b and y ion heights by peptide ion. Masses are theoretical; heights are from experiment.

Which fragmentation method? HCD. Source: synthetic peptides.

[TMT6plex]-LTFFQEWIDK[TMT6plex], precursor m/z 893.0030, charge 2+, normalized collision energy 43
343.254 65 b1
376.276 100 y1
444.302 60 b2
491.303 30 y2
591.370 39 b3
604.387 21 y3
738.439 26 b4
790.466 15 y4
866.497 27 b5
919.509 9 y5
995.540 30 b6
1047.567 3 y6
1181.619 8 b7
1194.636 4 y7
1409.730 4 b9

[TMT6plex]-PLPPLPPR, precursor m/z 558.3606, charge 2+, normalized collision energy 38
175.119 23 y1
272.172 6 y2
290.184 1 y5 2+
327.223 5 b1
338.711 5 y6 2+
369.224 29 y3
440.307 100 b2
482.309 2 y4
537.360 8 b3
579.361 11 y5
634.413 1 b4
676.414 66 y6
747.497 39 b5
789.498 7 y7

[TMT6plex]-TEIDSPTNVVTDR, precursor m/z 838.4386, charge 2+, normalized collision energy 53
175.119 100 y1
290.146 11 y2
331.218 42 b1
391.194 6 y3
460.260 66 b2
490.262 4 y4
573.345 15 b3
589.330 2 y5
688.371 68 b4
703.373 2 y6
775.404 21 b5
872.456 1 b6
901.474 2 y8
988.506 2 y9
1087.547 1 b8

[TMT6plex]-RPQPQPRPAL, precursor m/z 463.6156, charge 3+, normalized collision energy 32
132.102 12 y1
193.639 13 b1 2+
203.139 4 y2
242.166 4 b2 2+
277.176 5 y5 2+
300.192 24 y3
306.195 17 b3 2+
354.721 11 b4 2+
386.271 6 b1
389.732 13 y7 2+
418.751 100 b5 2+
456.293 2 y4
467.277 11 b6 2+
483.324 28 b2
502.288 3 y9 2+
545.328 13 b7 2+
553.346 98 y5
611.383 3 b3
681.404 6 y6
778.457 38 y7
836.494 1 b5
1003.568 6 y9

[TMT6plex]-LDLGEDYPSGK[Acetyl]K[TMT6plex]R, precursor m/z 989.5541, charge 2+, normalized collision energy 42
175.119 22 y1
343.254 30 b1
458.281 100 b2
532.377 5 y2
553.830 10 y7 2+
571.365 9 b3
628.387 10 b4
757.429 9 b5
759.504 3 y4
846.536 3 y5
872.456 35 b6
943.589 12 y6
1035.520 5 b7
1106.652 38 y7
1221.679 4 y8
1407.743 3 y10
1520.827 3 y11

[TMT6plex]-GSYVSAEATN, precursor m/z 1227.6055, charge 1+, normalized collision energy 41
133.061 3 y1
287.192 27 b1
374.224 87 b2
537.287 100 b3
636.355 45 b4
723.387 47 b5
794.425 18 b6
923.467 13 b7

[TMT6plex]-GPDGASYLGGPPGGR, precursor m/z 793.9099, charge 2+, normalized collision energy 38
175.119 22 y1
232.140 4 y2
287.192 44 b1
289.162 3 y3
384.244 3 b2
386.215 8 y4
483.267 24 y5
499.271 100 b3
540.289 11 y6
556.293 8 b4
597.310 17 y7
627.330 11 b5
710.394 8 y8
714.362 15 b6
873.458 5 y9
877.425 17 b7
960.490 7 y10
990.509 8 b8
1031.527 3 y11
1047.531 9 b9
1088.548 59 y12
1104.552 20 b10
1203.575 3 y13
1300.628 7 y14